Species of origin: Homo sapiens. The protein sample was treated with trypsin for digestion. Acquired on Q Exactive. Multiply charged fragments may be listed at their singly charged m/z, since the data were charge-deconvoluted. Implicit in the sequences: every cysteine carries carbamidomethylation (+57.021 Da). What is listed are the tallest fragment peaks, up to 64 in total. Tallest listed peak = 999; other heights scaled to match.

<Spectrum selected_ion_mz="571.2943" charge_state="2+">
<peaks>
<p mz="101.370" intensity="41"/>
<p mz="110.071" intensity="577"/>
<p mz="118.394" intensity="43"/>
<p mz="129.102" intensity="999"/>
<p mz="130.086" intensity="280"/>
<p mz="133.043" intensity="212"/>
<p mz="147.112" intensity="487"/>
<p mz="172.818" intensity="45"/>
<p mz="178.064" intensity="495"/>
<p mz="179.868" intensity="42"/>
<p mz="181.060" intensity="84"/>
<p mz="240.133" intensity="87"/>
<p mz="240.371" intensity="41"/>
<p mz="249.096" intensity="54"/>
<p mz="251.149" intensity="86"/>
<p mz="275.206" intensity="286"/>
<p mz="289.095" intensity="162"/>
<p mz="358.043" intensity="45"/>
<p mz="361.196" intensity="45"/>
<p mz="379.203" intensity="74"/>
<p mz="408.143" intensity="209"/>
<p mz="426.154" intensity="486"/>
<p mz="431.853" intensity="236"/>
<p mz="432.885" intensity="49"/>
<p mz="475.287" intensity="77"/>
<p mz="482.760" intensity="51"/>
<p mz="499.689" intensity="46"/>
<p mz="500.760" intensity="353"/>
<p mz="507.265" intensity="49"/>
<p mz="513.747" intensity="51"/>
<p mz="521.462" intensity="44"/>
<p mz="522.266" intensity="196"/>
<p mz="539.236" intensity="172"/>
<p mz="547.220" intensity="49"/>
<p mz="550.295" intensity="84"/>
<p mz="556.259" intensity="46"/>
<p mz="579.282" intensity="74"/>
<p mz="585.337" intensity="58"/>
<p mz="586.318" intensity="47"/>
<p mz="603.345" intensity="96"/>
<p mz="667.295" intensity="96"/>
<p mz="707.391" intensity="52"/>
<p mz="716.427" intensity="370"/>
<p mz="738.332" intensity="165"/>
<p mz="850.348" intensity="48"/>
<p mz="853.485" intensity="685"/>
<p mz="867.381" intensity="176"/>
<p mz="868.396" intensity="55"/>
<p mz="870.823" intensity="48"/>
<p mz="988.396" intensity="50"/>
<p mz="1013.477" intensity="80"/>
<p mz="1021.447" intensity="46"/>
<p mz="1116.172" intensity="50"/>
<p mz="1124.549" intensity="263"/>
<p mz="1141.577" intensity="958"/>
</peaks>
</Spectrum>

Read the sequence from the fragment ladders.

Precursor record: m/z 571.2943 | charge 2+ | neutral mass 1140.574 Da.

y ladder as read from the C-terminus, with water plus a proton (19.018) as the base:
y1 147.112: +128.094 = K
y2 275.206: +128.094 = K
y4 475.287: +200.081 = a gap, perhaps A + E
y5 603.345: +128.058 = Q
y6 716.427: +113.082 = L/I
y7 853.485: +137.058 = H
From the last y ion up to MH+: 288.10 = a gap, perhaps C(+57.02) + Q

b ladder as read from the N-terminus, with a proton (1.007) as the base:
b2 289.095: +288.088 = a gap, perhaps C(+57.02) + Q
b3 426.154: +137.059 = H
b4 539.236: +113.082 = L/I
b5 667.295: +128.059 = Q
b6 738.332: +71.037 = A
b7 867.381: +129.049 = E
Whole peptide (MH+, less water) minus the last b ion: 256.19 = maybe K + K

Partial sequence: {288.088}HLQAEKK. Leu and Ile weigh the same, so both are written L.

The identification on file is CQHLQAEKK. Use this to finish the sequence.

- C[Carbamidomethyl]Q: calculated 288.089, observed 288.088
Its calculated mass is 1140.571 Da, and the precursor gives 1140.574.

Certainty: very high
Fragment assignments: 110.071 imm(H), 129.102 y1-H2O, 130.086 y1-NH3, 133.043 a1, 147.112 y1, 251.149 int HL, 275.206 y2, 289.095 b2, 408.143 b3-H2O, 426.154 b3, 475.287 y4, 482.760 y8-NH3++, 507.265 int QHLQ, 539.236 b4, 585.337 y5-H2O, 586.318 y5-NH3, 603.345 y5, 667.295 b5, 716.427 y6, 738.332 b6, 850.348 b7-NH3, 853.485 y7, 867.381 b7, 1141.577 parent